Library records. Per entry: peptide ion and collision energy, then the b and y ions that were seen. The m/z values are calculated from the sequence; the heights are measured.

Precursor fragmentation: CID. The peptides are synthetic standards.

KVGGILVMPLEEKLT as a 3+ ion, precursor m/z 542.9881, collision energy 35
[181.126, 0.1] "y3²⁺";[228.152, 0.4] "b5²⁺";[228.171, 0.4] "b2";[233.150, 1.4] "y2";
[245.647, 0.1] "y4²⁺";[284.694, 0.4] "b6²⁺";[285.192, 0.1] "b3";[310.169, 0.6] "y5²⁺";
[334.229, 4.1] "b7²⁺";[342.214, 0.7] "b4";[361.245, 2.8] "y3";[366.711, 0.2] "y6²⁺";
[415.237, 100.0] "y7²⁺";[448.275, 4.4] "b9²⁺";[455.298, 2.8] "b5";[480.757, 12.8] "y8²⁺";
[490.287, 6.3] "y4";[504.817, 7.0] "b10²⁺";[530.291, 0.7] "y9²⁺";[568.382, 4.7] "b6";
[569.339, 7.2] "b11²⁺";[586.833, 1.8] "y10²⁺";[619.330, 10.2] "y5";[633.860, 3.5] "b12²⁺";
[643.375, 0.7] "y11²⁺";[667.450, 29.1] "b7";[697.907, 27.8] "b13²⁺";[700.397, 1.2] "y13²⁺";
[732.414, 4.3] "y6";[749.931, 0.7] "y14²⁺";[754.449, 90.9] "b14²⁺";[798.491, 39.7] "b8";
[829.467, 34.6] "y7";[895.543, 0.1] "b9";[960.507, 1.8] "y8";[1008.627, 0.7] "b10";
[1059.575, 0.1] "y9";[1137.670, 0.1] "b11";[1172.660, 0.1] "y10";[1266.713, 0.4] "b12";
[1394.808, 0.1] "b13"

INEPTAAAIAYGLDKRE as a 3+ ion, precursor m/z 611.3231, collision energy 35
[216.632, 0.5] "y3²⁺";[228.134, 5.9] "b2";[274.145, 0.1] "y4²⁺";[304.162, 0.1] "y2";
[357.177, 8.7] "b3";[359.198, 0.2] "y6²⁺";[432.257, 2.3] "y3";[440.730, 0.5] "y7²⁺";
[454.230, 0.2] "b4";[476.248, 0.5] "y8²⁺";[532.790, 1.2] "y9²⁺";[547.283, 0.3] "y4";
[555.277, 0.3] "b5";[568.309, 3.3] "y10²⁺";[603.828, 2.0] "y11²⁺";[626.314, 0.2] "b6";
[639.346, 1.9] "y12²⁺";[660.367, 0.2] "y5";[689.870, 10.7] "y13²⁺";[697.352, 0.5] "b7";
[717.389, 0.3] "y6";[738.396, 100.0] "y14²⁺";[764.904, 0.2] "b15²⁺";[768.389, 0.6] "b8";
[802.918, 36.3] "y15²⁺";[842.954, 2.4] "b16²⁺";[859.939, 24.4] "y16²⁺";[880.452, 0.5] "y7";
[881.473, 0.3] "b9";[951.489, 0.3] "y8";[952.510, 0.3] "b10";[1064.573, 0.2] "y9";
[1115.573, 0.1] "b11";[1135.611, 0.1] "y10";[1172.595, 0.1] "b12";[1206.648, 0.1] "y11";
[1277.685, 0.1] "y12";[1400.706, 0.1] "b14"

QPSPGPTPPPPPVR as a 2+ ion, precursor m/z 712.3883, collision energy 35
[226.119, 1.1] "b2";[274.187, 0.3] "y2";[313.151, 1.2] "b3";[371.240, 3.7] "y3";
[380.229, 6.3] "y7²⁺";[410.203, 0.6] "b4";[467.225, 0.3] "b5";[468.293, 9.1] "y4";
[479.279, 1.8] "y9²⁺";[507.790, 1.1] "y10²⁺";[556.317, 31.1] "y11²⁺";[564.278, 0.3] "b6";
[565.346, 10.8] "y5";[599.833, 27.3] "y12²⁺";[648.359, 51.9] "y13²⁺";[662.398, 12.2] "y6";
[665.325, 2.7] "b7";[759.451, 100.0] "y7";[762.378, 0.3] "b8";[859.431, 0.1] "b9";
[860.499, 2.5] "y8";[956.484, 0.4] "b10";[957.552, 5.8] "y9";[1014.573, 1.9] "y10";
[1053.536, 0.2] "b11";[1111.626, 7.6] "y11";[1198.658, 2.1] "y12";[1249.658, 0.6] "b13";
[1295.711, 0.3] "y13"

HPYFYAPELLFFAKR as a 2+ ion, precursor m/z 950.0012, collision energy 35
[303.214, 0.4] "y2";[374.251, 0.9] "y3";[398.182, 0.9] "b3";[503.227, 1.3] "b8²⁺";
[512.303, 0.3] "y8²⁺";[521.319, 1.1] "y4";[545.251, 2.2] "b4";[596.348, 2.1] "y10²⁺";
[616.311, 1.6] "b10²⁺";[668.388, 3.4] "y5";[677.880, 2.2] "y11²⁺";[708.314, 3.1] "b5";
[751.414, 7.1] "y12²⁺";[763.379, 1.2] "b12²⁺";[779.351, 9.6] "b6";[781.472, 2.6] "y6";
[798.898, 2.5] "b13²⁺";[832.945, 58.6] "y13²⁺";[862.945, 4.4] "b14²⁺";[876.404, 3.7] "b7";
[881.472, 100.0] "y14²⁺";[894.556, 5.7] "y7";[1005.446, 2.1] "b8";[1023.599, 1.0] "y8";
[1118.531, 1.4] "b9";[1120.651, 33.2] "y9";[1191.688, 13.6] "y10";[1231.615, 1.8] "b10";
[1354.752, 12.3] "y11";[1378.683, 2.2] "b11";[1501.820, 46.4] "y12";[1525.751, 1.2] "b12";
[1596.789, 0.6] "b13";[1664.884, 78.9] "y13";[1724.884, 4.9] "b14";[1761.936, 1.5] "y14"

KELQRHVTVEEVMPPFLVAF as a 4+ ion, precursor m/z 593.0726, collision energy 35
[166.086, 0.2] "y1";[186.118, 0.2] "b3²⁺";[219.134, 0.4] "b5³⁺";[237.123, 5.4] "y2";
[250.147, 0.1] "b4²⁺";[258.145, 0.2] "b2";[328.198, 0.5] "b5²⁺";[331.526, 0.6] "b8³⁺";
[336.192, 0.8] "y3";[364.549, 0.3] "b9³⁺";[371.229, 0.9] "b3";[396.727, 2.0] "b6²⁺";
[407.563, 0.3] "b10³⁺";[446.262, 4.6] "b7²⁺";[449.276, 0.7] "y4";[450.577, 1.2] "b11³⁺";
[483.600, 5.7] "b12³⁺";[496.785, 2.7] "b8²⁺";[499.287, 2.5] "b4";[527.280, 23.0] "b13³⁺";
[546.320, 1.5] "b9²⁺";[559.631, 3.5] "b14³⁺";[591.982, 0.1] "b15³⁺";[596.344, 0.2] "y5";
[610.841, 1.3] "b10²⁺";[624.334, 2.7] "y16³⁺";[641.005, 1.7] "b16³⁺";[655.389, 0.8] "b5";
[675.362, 5.3] "b11²⁺";[678.700, 12.0] "b17³⁺";[693.397, 1.6] "y6";[704.715, 2.4] "y18³⁺";
[724.896, 26.2] "b12²⁺";[735.401, 100.0] "b19³⁺";[790.417, 32.4] "b13²⁺";[790.450, 32.4] "y7";
[792.448, 3.6] "b6";[838.943, 1.8] "b14²⁺";[857.947, 1.3] "y15²⁺";[887.469, 0.5] "b15²⁺";
[891.516, 0.4] "b7";[921.490, 0.9] "y8";[961.004, 2.4] "b16²⁺";[992.564, 0.1] "b8";
[1017.546, 7.8] "b17²⁺";[1020.559, 1.6] "y9";[1056.569, 1.2] "y18²⁺";[1067.080, 0.6] "b18²⁺";
[1102.598, 0.1] "b19²⁺";[1121.090, 0.1] "y19²⁺";[1149.601, 0.1] "y10";[1349.717, 0.1] "b11"